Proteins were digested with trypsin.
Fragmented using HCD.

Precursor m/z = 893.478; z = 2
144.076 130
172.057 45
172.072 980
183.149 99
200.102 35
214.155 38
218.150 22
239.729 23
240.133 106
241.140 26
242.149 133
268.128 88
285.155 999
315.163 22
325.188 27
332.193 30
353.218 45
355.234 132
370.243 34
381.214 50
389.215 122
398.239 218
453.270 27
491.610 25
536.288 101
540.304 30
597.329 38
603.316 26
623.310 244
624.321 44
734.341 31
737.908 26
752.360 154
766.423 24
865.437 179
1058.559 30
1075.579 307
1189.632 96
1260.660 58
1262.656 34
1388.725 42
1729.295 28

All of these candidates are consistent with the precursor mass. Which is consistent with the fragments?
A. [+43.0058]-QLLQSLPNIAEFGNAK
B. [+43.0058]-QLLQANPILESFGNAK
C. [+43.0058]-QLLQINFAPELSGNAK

B, i.e. [+43.0058]-QLLQANPILESFGNAK. Matches among the b and y ions: 9 for A, 15 for B and 8 for C.

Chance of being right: 0.99
Ion assignments: {"a1+": 144.076, "b1+": 172.072, "int. QA": 200.102, "int. LQ-CO": 214.155, "y2+": 218.150, "int. LQ": 242.149, "b2-NH3+": 268.128, "b2+": 285.155, "y3-NH3+": 315.163, "int. NPI": 325.188, "y3+": 332.193, "int. LLQ": 355.234, "a3+": 370.243, "b3-NH3+": 381.214, "y4+": 389.215, "b3+": 398.239, "int. PILE": 453.270, "y5+": 536.288, "int. PILES": 540.304, "b5+": 597.329, "y6+": 623.310, "y7-H2O+": 734.341, "y7+": 752.360, "y8+": 865.437, "y10-NH3+": 1058.559, "y10+": 1075.579, "y11+": 1189.632, "y12+": 1260.660, "y13+": 1388.725}